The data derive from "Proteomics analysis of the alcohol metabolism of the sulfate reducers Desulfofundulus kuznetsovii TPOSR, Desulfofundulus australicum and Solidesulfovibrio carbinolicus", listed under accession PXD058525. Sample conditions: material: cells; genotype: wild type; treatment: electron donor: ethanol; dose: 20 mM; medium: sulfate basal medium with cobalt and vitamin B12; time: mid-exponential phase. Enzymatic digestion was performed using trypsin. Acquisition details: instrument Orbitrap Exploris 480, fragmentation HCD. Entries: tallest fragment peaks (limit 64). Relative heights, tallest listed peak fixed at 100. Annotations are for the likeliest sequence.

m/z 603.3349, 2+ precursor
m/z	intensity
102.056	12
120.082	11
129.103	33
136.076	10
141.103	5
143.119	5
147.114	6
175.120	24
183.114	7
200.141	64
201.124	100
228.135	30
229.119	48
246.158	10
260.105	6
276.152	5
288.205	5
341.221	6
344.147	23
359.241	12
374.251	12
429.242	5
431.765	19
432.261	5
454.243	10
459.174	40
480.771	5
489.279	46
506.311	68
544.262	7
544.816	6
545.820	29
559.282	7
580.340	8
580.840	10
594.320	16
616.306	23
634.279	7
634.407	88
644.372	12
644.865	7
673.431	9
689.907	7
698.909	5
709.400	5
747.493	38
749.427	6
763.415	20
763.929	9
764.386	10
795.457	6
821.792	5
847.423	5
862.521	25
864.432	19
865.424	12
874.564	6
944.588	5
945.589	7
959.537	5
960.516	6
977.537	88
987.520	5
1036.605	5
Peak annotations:
- imm. F, 120.082
- y1, 175.120
- a2, 201.124
- b2, 229.119
- y2, 246.158
- b3, 344.147
- y3, 359.241
- y6++, 374.251
- y7++, 431.765
- b4, 459.174
- y8-NH3++, 480.771
- y8++, 489.279
- y4, 506.311
- y9++, 545.820
- prec-H2O++, 594.320
- y5, 634.407
- y6, 747.493
- b7, 847.423
- y7, 862.521
- y8-H2O, 959.537
- b8, 960.516
- y8, 977.537
Peptide matches:
#1 DLDDIKFLAR (near certain)
Modified residues: none
Chemical formula: C54H88N14O17
Calculated monoisotopic mass: 1204.6452 Da
Precursor error: +8.3 ppm
Share of listed intensity explained: 62%
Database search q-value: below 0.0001
From protein: B12-binding domain-containing radical SAM protein (C3Y92_03580, A0A4P6HGX7)
Protein positions: 461-470
Order not shown by the fragments: none